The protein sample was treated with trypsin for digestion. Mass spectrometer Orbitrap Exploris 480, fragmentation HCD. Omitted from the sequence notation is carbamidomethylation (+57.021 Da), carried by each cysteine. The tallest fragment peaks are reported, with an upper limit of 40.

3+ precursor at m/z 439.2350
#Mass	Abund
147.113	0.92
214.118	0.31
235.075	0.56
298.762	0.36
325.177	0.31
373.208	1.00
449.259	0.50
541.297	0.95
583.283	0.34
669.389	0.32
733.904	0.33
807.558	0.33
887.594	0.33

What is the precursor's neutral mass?
Computed: 1314.683 Da. Method: (m/z − 1.00728) × 3.

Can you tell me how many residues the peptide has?
The peptide is 12 residues long.

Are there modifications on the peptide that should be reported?
Yes, it has oxidation on M1.

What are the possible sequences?
M(ox)SAIVEKPAPEK
ID confidence: confident, 99%

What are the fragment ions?
147.113 → y1
235.075 → b2
373.208 → y3
449.259 → y8++
541.297 → y5
669.389 → y6

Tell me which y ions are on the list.
y1, y3, y5, y6 and y8.

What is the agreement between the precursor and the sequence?
Expected m/z 439.2357; deviation -1.6 ppm.

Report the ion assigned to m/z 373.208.
m/z 373.208 is assigned as y3, that is, the last 3 residues (PEK), charge 1+.